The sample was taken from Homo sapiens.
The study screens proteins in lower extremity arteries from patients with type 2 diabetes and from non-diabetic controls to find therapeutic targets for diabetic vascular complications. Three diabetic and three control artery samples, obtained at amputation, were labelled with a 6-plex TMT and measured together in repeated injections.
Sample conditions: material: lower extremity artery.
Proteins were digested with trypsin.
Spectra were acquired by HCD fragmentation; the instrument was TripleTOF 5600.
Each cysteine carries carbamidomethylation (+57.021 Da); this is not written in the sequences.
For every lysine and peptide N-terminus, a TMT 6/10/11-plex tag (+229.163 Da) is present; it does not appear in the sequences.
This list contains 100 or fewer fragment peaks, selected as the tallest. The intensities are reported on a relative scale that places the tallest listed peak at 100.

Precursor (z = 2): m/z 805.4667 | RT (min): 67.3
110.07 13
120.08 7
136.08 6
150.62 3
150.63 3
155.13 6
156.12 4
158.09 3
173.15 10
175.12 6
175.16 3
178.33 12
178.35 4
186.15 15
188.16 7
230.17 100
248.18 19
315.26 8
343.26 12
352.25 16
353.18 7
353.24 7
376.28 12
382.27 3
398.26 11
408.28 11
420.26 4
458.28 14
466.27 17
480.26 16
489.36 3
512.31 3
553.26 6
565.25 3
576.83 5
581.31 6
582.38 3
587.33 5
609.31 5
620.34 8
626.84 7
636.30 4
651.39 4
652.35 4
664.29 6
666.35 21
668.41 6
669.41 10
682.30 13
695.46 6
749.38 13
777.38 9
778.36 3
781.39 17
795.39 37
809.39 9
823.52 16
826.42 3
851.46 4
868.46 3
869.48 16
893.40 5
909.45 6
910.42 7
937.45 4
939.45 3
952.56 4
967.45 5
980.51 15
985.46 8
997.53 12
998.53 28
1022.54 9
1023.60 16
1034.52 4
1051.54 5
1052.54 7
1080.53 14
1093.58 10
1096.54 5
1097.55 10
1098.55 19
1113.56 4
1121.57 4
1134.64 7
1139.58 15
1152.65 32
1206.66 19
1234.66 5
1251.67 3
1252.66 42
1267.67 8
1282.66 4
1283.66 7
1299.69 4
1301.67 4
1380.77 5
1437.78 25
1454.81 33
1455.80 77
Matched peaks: 230.17 -> whole tag, 315.26 -> a1, 343.26 -> b1, 376.28 -> y1, 458.28 -> b2, 489.36 -> y2, 512.31 -> y7²⁺, 576.83 -> y8²⁺, 587.33 -> b3, 781.39 -> a5, 809.39 -> b5, 937.45 -> b6, 952.56 -> y6, 1023.60 -> y7, 1093.58 -> a8, 1121.57 -> b8, 1134.64 -> y8-H2O, 1152.65 -> y8, 1206.66 -> a9, 1234.66 -> b9, 1267.67 -> y9
Plausible peptides:
1. LDEAEQLALK + a sodium ion in place of a proton (+21.982 Da) (site open) (speculative)
2. LDEAEQIALK with a sodium ion in place of a proton (+21.982 Da) (unlocalised) (speculative)
The I/L forms fit the peaks equally well.
Measured neutral mass: 1608.919 Da